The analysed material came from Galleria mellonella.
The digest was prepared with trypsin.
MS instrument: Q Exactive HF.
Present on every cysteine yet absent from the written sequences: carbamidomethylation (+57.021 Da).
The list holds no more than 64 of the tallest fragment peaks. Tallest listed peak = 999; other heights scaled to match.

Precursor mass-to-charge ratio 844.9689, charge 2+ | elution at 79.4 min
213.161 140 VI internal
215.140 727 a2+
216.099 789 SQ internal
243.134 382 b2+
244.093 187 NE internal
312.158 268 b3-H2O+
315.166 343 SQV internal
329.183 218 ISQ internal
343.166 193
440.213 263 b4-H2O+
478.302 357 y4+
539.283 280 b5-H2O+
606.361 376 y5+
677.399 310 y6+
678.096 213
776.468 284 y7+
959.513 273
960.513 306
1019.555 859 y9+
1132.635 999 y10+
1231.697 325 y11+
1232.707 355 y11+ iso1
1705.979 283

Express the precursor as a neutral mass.
1687.923 Da, calculated as (m/z − 1.00728) × 2.

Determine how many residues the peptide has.
15 residues.

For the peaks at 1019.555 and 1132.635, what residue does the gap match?
The distance between the peaks is 113.080, which fits the residue mass of leucine or isoleucine (L/I), 113.084.

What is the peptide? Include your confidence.
EISQVINEVAQFLAK
ID confidence: 0.99

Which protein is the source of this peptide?
Apolipophorin isoform X1 (LOC113521068, A0A6J1X726), residues 2443 to 2457.

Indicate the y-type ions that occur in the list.
y4, y5, y6, y7, y9, y10 and y11.

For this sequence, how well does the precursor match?
The theoretical m/z is 844.9645, which gives an error of +5.2 ppm.

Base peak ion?
Ion y10+ is the peak at m/z 1132.635: the last 10 residues (INEVAQFLAK), charge 1+.